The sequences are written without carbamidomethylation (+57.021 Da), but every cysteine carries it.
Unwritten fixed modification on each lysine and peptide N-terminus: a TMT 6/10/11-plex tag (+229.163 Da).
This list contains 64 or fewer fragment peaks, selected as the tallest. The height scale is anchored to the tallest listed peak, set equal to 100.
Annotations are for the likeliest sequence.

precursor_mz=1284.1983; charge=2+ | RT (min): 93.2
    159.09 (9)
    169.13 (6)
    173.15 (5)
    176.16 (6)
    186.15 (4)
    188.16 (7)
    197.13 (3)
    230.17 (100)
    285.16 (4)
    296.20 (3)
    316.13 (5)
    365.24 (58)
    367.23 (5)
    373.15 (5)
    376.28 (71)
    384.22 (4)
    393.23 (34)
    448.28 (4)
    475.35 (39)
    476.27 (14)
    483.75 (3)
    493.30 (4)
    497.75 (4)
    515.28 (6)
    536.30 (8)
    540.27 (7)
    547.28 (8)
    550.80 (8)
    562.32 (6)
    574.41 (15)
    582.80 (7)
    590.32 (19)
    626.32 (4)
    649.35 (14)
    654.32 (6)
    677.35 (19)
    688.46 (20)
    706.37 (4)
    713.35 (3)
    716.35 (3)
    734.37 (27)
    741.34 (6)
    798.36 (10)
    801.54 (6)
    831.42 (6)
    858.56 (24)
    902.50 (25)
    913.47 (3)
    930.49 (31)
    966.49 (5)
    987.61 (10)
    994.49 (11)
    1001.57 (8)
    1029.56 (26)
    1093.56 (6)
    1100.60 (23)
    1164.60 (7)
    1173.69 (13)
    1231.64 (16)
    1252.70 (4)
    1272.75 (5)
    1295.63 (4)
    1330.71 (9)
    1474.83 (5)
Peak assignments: 376.28 -> y1 +K | 475.35 -> y2 +V | 574.41 -> y3 +V | 688.46 -> y4 +N | 801.54 -> y5 +L | 858.56 -> y6 +G | 987.61 -> y7 +E | 1173.69 -> y8 +W | 1272.75 -> y9 +V | 1474.83 -> y11 +AM | 393.23 -> b1 +Y | 540.27 -> b2 +M(ox) | 654.32 -> b3 +N | 741.34 -> b4 +S | 798.36 -> b5 +G | 994.49 -> b7 +PV | 1093.56 -> b8 +V | 1164.60 -> b9 +A | 1295.63 -> b10 +M | 476.27 -> b2-CH4SO | 590.32 -> b3-CH4SO | 677.35 -> b4-CH4SO | 734.37 -> b5-CH4SO | 831.42 -> b6-CH4SO | 930.49 -> b7-CH4SO | 1029.56 -> b8-CH4SO | 1100.60 -> b9-CH4SO | 1231.64 -> b10-CH4SO | 1330.71 -> b11-CH4SO | 365.24 -> a1 | 626.32 -> a3 | 713.35 -> a4 | 966.49 -> a7 | 169.13 -> PV-CO internal | 197.13 -> PV internal | 285.16 -> GLN internal | 296.20 -> PVV internal | 316.13 -> WE internal | 367.23 -> PVVA internal | 373.15 -> WEG internal | 384.22 -> GLNV internal | 159.09 -> Imm-W | 230.17 -> whole tag
Candidate sequences: {"YM(ox)NSGPVVAMVWEGLNVVK": "99%"}
Elemental formula: C111[13C]8H189N25[15N]2O31S2; Calculated monoisotopic mass: 2566.3693 Da; Explained intensity: 83%

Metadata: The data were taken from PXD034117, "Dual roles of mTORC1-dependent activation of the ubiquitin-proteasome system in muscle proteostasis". Origin (species): Mus musculus. Recorded for this sample: material: skeletal muscle. Enzyme used for proteolysis: trypsin. These spectra were measured on Q Exactive HF.